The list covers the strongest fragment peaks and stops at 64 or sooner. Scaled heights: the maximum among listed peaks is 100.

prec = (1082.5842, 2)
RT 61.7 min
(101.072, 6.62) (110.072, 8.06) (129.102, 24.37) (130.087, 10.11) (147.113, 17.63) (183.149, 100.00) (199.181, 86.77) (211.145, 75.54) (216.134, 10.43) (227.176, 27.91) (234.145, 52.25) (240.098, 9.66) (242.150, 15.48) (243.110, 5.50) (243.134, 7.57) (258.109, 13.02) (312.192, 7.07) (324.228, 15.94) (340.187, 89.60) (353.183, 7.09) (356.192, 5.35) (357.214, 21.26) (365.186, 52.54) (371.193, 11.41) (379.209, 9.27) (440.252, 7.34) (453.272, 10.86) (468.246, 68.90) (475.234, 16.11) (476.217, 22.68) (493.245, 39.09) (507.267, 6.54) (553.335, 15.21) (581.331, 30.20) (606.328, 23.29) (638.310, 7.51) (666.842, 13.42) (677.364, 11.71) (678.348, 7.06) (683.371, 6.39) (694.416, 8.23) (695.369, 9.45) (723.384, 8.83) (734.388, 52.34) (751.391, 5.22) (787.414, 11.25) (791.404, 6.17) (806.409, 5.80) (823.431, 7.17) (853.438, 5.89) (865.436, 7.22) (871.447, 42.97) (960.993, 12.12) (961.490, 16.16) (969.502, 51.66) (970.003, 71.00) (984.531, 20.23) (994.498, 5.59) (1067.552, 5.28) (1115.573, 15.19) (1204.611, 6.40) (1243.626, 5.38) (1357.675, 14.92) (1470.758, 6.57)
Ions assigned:
101.07  immonium Q
110.07  immonium H
129.10  y1-H2O
130.09  y1-NH3
147.11  y1
183.15  internal-IP-CO
199.18  a2
211.15  internal-IP
216.13  y2-H2O
227.18  b2
234.15  y2
240.10  internal-EQ-H2O
242.15  internal-QL
243.11  internal-NQ
243.13  internal-LE
258.11  internal-EQ
324.23  b3
340.19  internal-PLE
353.18  internal-LEQ-H2O
356.19  internal-QLN
365.19  y3
371.19  internal-LEQ
379.21  internal-LHGA
453.27  internal-IPLE
468.25  internal-PLEQ
475.23  y4-H2O
476.22  y4-NH3
493.25  y4
581.33  internal-PLEQL
606.33  y5
677.36  y6
694.42  b6
695.37  internal-PLEQLN
734.39  y7
791.40  y14-NH3 2+
853.44  y8-H2O
871.45  y8
960.99  y17-NH3 2+
961.49  y17-NH3 2+ isotope
969.50  y17 2+
970.00  y17 2+ isotope
984.53  y9
1115.57  y10
1243.63  y11
1357.68  y12
1470.76  y13
Proposed peptides:
  LIPLEQLNQMLHGAIQMSK, probability 0.99
Modifications: none
Monoisotopic mass: 2163.1544 Da
Precursor error: -0.3 ppm
Matched intensity: 89%
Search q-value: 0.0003
Observed mass: 2163.154 Da
Residues whose order the peaks leave open: L4-Q6

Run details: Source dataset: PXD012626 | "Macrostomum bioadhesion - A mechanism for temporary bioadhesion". The sample was sourced from Macrostomum lignano. Digestion protease: trypsin. Spectra were acquired by HCD fragmentation; the instrument was Q Exactive.